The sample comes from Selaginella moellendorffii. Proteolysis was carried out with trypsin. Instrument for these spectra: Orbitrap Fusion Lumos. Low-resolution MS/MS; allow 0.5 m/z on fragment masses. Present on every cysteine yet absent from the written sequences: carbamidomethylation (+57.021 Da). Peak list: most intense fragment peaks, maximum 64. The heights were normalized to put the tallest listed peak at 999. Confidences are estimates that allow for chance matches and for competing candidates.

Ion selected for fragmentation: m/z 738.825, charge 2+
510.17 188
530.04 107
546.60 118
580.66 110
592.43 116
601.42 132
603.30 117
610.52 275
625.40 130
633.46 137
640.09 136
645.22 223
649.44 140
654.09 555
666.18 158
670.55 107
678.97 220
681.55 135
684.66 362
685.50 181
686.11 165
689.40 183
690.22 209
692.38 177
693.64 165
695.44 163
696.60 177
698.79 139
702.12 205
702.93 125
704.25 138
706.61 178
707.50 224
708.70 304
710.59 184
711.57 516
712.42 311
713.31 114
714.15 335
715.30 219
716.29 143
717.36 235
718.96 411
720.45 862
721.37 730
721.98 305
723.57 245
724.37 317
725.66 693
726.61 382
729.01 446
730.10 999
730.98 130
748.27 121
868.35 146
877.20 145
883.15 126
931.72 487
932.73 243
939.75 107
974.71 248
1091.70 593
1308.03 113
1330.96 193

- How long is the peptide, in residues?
  A total of 13 residues.

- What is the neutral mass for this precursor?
  Multiplying (m/z − 1.00728) by 2 gives a neutral mass of 1475.635 Da.

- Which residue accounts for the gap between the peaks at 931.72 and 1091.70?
  Peak-to-peak difference 159.98; matches cysteine (C) with carbamidomethylation, residue mass 160.03.

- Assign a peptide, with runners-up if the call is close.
  VASQCGYTNDAYK, 0.99

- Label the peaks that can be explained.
  610.52 = y5, 711.57 = y6, 931.72 = y8, 1091.70 = y9, 654.09 = y11(2+), 603.30 = b6, 592.43 = y5-H2O, 546.60 = b5 or y9(2+), 730.10 = precursor-H2O(2+), 712.42 = y6 isotope, 932.73 = y8 isotope

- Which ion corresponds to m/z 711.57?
  m/z: 711.57 | Ion: y6 | Description: the last 6 residues (TNDAYK), charge 1+

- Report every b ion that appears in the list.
  b6.

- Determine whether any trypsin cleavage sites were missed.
  No missed cleavages.